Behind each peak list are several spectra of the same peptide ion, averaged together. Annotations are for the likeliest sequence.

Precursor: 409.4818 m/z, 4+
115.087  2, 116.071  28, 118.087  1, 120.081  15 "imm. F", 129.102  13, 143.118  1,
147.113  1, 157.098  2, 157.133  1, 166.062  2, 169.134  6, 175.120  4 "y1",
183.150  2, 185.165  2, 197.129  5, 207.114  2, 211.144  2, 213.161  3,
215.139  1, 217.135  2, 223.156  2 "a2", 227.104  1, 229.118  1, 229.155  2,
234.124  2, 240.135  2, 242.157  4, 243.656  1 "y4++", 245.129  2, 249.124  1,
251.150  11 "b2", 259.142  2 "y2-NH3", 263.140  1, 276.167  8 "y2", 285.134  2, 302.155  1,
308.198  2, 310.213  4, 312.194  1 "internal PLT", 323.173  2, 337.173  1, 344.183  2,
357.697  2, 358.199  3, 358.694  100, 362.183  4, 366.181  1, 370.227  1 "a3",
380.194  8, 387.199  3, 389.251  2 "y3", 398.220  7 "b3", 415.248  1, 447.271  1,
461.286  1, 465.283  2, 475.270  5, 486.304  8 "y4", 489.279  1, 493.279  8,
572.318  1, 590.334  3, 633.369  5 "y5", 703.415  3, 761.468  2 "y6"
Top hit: LHFISFEKFPLTR (almost certain)
Mods: none
Monoisotopic mass: 1633.8980 Da
Intensity explained: 21%
Order not fixed by the main ion series: L1-H2, I4-E7

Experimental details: Organism of origin: Escherichia coli. Ion dissociation was performed by HCD.